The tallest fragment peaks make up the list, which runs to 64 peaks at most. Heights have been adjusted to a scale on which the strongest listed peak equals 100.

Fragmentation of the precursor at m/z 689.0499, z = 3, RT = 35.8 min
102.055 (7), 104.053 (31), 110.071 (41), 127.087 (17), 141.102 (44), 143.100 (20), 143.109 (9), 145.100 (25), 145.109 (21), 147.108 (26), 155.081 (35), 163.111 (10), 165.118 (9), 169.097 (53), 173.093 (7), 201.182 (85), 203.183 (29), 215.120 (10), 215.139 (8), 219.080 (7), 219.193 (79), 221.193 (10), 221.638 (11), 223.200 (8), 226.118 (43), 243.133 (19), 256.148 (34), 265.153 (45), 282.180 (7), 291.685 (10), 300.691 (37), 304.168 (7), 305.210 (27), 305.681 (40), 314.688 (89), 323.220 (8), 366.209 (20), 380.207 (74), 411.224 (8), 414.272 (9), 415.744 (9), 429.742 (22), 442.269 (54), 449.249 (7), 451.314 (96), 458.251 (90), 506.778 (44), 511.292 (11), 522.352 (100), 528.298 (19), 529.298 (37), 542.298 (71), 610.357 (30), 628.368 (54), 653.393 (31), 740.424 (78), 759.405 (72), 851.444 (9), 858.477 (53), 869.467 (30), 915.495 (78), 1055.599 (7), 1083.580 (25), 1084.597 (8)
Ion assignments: 451.314 y1 +K(itraq8), 522.352 y2 +A, 653.393 y3 +M, 740.424 y4 +S, 869.467 y5 +E, 442.269 b1 +(itraq8)-H, 221.638 b1 2+, 529.298 b2 +S, 265.153 b2 2+, 628.368 b3 +V, 314.688 b3 2+, 759.405 b4 +M, 380.207 b4 2+, 858.477 b5 +V, 429.742 b5 2+, 915.495 b6 +G, 458.251 b6 2+, 506.778 b7 2+ +P, 1083.580 b8 +A, 542.298 b8 2+, 511.292 b2-H2O, 256.148 b2-H2O 2+, 610.357 b3-H2O, 305.681 b3-H2O 2+, 449.249 b6-H2O 2+, 414.272 a1, 127.087 internal-GP-CO, 141.102 internal-PA-CO, 155.081 internal-GP, 169.097 internal-PA, 215.139 internal-LE-CO, 219.080 internal-SM, 226.118 internal-GPA, 243.133 internal-LE, 282.180 internal-PAL, 411.224 internal-PALE, 102.055 Imm-E, 104.053 Imm-M, 110.071 Imm-H, 305.210 whole tag
Suggested sequence: (itraq8)-HSVMVGPALESMAK(itraq8)
ID confidence: secure, 99%
Also possible: none close
Modifications: an iTRAQ 8-plex tag on the N-terminus and an iTRAQ 8-plex tag on K14
Theoretical neutral mass: 2064.1321 Da
Precursor mass error: -2.1 ppm
Share of listed intensity explained: 77%
Cleavages seen: 13 of 13
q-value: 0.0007

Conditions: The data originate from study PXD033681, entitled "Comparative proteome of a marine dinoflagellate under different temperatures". Species: Prorocentrum donghaiense. Sample details: material: cells; medium: K medium in filtered seawater (30 psu); itraq mix: 19, 22, 25 and 28 °C, two biological replicates each. The proteins underwent trypsin digestion. Measured on Q Exactive (HCD).